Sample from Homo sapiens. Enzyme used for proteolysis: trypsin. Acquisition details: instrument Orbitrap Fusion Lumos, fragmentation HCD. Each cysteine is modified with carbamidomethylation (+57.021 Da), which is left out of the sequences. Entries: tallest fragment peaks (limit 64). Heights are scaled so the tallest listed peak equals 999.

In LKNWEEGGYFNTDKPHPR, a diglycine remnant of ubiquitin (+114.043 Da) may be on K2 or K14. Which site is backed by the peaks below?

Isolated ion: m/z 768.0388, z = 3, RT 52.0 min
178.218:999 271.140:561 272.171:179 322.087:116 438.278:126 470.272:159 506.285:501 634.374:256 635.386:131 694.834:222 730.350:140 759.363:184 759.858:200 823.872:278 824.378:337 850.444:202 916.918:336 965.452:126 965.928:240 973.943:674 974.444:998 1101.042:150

The modification is located at K2, i.e. LK(gg)NWEEGGYFNTDKPHPR. y5+ at 634.374, y14++ at 823.872 and y15++ at 916.918 will fit K2 but will not fit K14.

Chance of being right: 99%
Marked peaks:
  272.171 y2+
  470.272 b3+
  506.285 y4+
  634.374 y5+
  694.834 y12++
  759.363 y13++
  823.872 y14++
  824.378 y14++ iso1
  850.444 y7+
  916.918 y15++
  973.943 y16++
  974.444 y16++ iso1